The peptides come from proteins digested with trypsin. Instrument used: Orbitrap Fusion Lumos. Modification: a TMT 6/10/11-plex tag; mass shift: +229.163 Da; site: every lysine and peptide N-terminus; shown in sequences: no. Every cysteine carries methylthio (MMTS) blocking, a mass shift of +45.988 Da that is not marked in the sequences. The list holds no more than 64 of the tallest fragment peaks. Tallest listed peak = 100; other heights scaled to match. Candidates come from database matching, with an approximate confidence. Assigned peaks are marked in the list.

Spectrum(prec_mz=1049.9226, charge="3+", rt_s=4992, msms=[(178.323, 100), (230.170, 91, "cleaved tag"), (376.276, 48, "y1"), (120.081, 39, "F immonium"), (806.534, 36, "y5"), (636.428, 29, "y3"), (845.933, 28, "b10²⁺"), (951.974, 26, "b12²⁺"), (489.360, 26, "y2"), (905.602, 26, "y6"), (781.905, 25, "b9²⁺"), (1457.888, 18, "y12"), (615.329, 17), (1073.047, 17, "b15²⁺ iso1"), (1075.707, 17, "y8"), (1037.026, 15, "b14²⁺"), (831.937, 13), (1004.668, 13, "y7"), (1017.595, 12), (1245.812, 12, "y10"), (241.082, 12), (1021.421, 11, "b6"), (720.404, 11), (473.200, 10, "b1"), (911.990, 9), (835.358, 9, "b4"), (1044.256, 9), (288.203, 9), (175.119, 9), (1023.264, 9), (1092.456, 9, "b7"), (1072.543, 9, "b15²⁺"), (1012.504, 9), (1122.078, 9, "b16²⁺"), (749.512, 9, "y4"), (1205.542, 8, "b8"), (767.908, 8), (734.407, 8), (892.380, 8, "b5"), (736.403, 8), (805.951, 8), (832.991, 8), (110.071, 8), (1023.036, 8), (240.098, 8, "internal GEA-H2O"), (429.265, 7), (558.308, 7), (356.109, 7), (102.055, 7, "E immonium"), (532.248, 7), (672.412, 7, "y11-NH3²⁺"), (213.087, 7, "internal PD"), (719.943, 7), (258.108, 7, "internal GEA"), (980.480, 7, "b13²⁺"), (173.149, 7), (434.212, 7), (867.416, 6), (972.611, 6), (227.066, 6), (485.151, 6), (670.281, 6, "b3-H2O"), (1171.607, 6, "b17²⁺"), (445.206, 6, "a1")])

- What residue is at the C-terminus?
  The residue is lysine (K).

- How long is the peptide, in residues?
  Peptide length = 22 residues.

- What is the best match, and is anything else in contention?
  #1 Y(ph)NTFGEALKQPDGIAVVGIFLK	99%